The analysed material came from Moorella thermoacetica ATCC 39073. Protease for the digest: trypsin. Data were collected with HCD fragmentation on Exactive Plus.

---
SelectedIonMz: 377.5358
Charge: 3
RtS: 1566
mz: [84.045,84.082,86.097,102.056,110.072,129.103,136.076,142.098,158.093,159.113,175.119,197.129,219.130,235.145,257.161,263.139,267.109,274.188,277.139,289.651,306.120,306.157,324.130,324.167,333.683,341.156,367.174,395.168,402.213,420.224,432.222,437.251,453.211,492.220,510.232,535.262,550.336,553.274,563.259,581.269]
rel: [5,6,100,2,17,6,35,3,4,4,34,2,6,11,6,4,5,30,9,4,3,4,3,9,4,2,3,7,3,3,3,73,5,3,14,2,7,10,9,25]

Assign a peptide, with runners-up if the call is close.
SVHEGAIYVR
Conf.: almost certain, 99%
Close rivals: nothing close

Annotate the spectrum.
ion	m/z
Imm-L/I	86.097
y3+	437.251
Imm-Y	136.076
y1+	175.119
y2+	274.188
b6+	581.269
Imm-H	110.072
b5+	510.232
int(YV-CO)	235.145
a6+	553.274
b6-H2O+	563.259
b3+	324.167
y4+	550.336
int(HEGA)	395.168
y3++	219.130
y2-NH3+	257.161
b4+	453.211
Imm-E-H2O	84.045
int(HE)	267.109
y1-NH3+	158.093
a2+	159.113
int(YV)	263.139
b3-H2O+	306.157
y3-NH3+	420.224
int(HEG)	324.130
b5-H2O+	492.220
int(HEG-H2O)	306.120
Imm-E	102.056

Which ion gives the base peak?
The peak at m/z 86.097 belongs to Imm-L/I, i.e. the immonium ion of leucine or isoleucine.

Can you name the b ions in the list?
b3, b4, b5 and b6.

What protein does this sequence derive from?
Heterodisulfide reductase subunit (Moth_0811, Q2RKB0), residues 448 to 457 (other genes whose proteins hold it: 1).

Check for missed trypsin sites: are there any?
It has none.